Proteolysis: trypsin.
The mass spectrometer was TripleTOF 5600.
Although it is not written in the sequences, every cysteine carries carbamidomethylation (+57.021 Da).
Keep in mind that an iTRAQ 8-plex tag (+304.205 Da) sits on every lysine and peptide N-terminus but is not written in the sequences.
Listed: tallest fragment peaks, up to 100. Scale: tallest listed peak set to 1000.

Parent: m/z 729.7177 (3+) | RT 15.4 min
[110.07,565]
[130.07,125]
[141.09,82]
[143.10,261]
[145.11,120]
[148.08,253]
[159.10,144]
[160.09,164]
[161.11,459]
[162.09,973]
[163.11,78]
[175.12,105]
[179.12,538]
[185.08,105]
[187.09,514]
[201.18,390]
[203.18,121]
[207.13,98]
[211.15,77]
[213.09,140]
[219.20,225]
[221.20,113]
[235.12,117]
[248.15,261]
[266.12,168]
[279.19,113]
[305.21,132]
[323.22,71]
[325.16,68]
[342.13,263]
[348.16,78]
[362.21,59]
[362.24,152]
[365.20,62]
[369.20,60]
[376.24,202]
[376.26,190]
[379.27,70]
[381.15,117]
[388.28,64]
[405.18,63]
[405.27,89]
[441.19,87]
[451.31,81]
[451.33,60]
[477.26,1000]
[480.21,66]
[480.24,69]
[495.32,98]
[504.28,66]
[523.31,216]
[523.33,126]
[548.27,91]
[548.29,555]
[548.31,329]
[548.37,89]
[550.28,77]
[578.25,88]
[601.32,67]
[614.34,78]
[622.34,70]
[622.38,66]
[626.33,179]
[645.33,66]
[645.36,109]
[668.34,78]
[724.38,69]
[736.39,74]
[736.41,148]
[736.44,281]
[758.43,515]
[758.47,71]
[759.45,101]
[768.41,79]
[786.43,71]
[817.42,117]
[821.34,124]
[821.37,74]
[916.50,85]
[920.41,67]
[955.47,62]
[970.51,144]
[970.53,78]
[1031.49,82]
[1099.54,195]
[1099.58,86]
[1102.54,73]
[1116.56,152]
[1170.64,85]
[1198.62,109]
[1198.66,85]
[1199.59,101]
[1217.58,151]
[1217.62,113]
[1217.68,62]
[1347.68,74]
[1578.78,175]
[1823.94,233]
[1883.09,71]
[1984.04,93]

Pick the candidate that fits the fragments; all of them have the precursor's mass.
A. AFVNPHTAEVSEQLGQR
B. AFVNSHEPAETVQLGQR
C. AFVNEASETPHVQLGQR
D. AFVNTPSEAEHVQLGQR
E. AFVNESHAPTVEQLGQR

Best fit: A

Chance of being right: 0.99
Fragment annotation:
- 175.12: y1
- 817.42: y7
- 916.50: y8
- 1116.56: y10
- 1217.62: y11
- 523.31: b2
- 622.38: b3
- 736.44: b4
- 970.53: b6
- 1099.54: y10-17
- 550.28: y10-17^2
- 1199.59: y11-18
- 477.26: b6-17^2
- 495.32: a2
- 110.07: imm(H)